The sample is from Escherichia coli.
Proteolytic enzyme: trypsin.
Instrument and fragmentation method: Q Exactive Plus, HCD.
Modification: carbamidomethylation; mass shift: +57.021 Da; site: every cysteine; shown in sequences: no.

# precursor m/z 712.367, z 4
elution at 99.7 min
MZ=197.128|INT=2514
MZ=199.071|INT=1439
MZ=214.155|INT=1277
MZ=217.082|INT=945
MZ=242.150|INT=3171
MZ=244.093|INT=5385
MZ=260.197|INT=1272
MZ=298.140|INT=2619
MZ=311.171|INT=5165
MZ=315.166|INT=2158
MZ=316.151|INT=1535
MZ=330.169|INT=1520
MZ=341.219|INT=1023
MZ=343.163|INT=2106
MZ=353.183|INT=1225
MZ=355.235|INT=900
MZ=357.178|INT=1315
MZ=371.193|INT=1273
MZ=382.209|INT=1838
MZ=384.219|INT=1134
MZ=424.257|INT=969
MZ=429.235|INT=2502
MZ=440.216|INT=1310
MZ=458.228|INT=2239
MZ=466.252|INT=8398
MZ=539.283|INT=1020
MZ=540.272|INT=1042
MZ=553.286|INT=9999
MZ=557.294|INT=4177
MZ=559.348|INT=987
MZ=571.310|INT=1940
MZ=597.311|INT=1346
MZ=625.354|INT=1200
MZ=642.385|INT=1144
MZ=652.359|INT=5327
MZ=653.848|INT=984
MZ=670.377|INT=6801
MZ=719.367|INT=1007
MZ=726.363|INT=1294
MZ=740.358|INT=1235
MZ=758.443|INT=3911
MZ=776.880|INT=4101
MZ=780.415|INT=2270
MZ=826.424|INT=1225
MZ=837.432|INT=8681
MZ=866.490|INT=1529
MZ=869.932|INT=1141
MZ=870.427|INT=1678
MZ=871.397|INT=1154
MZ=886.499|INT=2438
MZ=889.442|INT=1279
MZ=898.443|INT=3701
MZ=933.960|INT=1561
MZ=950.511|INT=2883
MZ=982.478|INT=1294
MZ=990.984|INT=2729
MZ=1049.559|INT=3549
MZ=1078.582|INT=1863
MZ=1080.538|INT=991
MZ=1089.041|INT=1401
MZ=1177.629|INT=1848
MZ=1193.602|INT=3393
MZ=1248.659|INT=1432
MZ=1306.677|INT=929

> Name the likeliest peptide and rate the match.
VSELQIPVNAGSVDMLDQLGQVSPGHR (prob. 99%)

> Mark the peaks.
466.252 y4
553.286 y5
652.359 y6
780.415 y7
837.432 y8
950.511 y9
1078.582 y10
1193.602 y11
597.311 y11^2+
1306.677 y12
653.848 y12^2+
719.367 y13^2+
776.880 y14^2+
826.424 y15^2+
869.932 y16^2+
898.443 y17^2+
933.960 y18^2+
990.984 y19^2+
1089.041 y21^2+
726.363 y21^3+
316.151 b3
429.235 b4
557.294 b5
670.377 b6
866.490 b8
889.442 y17-H2O^2+
982.478 y19-NH3^2+
1080.538 y21-NH3^2+
298.140 b3-H2O
539.283 b5-H2O
540.272 b5-NH3
1177.629 b12-H2O
642.385 a6
197.128 int. PV
199.071 int. SE-H2O
214.155 int. LQ-CO
217.082 int. SE
242.150 int. LQ
311.171 int. PVN
315.166 int. QVS
353.183 int. ELQ-H2O
355.235 int. LQI
357.178 int. LDQ
371.193 int. ELQ
382.209 int. PVNA
424.257 int. IPVN
458.228 int. SELQ
870.427 y16^2+ isotope
Looks chimeric with: DAGVMAASWAQYQAQDALIK, 3+, precursor 713.02. Ions: b3 244.093, y2 260.197, b4 343.163, y5 559.348, y7 758.443, y8 886.499, y9 1049.559, y11 1248.659